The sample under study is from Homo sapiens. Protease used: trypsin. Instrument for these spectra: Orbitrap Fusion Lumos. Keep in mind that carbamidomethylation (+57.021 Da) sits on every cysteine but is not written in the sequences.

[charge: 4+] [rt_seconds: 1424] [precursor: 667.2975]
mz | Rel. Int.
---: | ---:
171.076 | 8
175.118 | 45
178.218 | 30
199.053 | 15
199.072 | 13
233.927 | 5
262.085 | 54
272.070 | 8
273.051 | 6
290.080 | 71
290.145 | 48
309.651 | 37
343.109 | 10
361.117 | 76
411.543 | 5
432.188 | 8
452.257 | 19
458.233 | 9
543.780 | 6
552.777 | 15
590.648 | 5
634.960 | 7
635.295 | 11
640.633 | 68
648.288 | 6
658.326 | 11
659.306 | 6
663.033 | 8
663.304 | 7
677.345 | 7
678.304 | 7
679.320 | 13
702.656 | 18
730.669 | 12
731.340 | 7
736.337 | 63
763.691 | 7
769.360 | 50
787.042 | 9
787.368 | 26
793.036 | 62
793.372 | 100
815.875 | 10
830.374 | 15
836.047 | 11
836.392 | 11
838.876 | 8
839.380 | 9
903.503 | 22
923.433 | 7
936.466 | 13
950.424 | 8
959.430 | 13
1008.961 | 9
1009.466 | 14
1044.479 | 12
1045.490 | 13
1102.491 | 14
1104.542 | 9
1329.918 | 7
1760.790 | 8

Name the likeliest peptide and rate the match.
CEAVTADSRPHSPQYPHDGRDDR 0.99

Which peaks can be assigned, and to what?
{"y21^3 13C": 793.372, "b3": 361.117, "b2": 290.080, "y16^3": 640.633, "y19^3": 736.337, "y21^3": 793.036, "a2": 262.085, "y20^3": 769.360, "y2": 290.145, "y1": 175.118, "y5^2": 309.651, "y18^3": 702.656, "y17-H2O^2 13C": 1009.466, "y18-H2O^2": 1044.479, "y22^3": 836.047, "b3-H2O": 343.109, "y17-H2O^2": 1008.961, "y14^2 13C": 839.380, "b2-H2O": 272.070, "y14^2": 838.876, "y11^2": 678.304}

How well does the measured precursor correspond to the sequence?
Referenced to the computed m/z of 667.2995, the error is -3.0 ppm.

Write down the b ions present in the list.
b2 and b3.

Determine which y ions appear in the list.
y1, y2, y5, y11, y14, y16, y18, y19, y20, y21 and y22.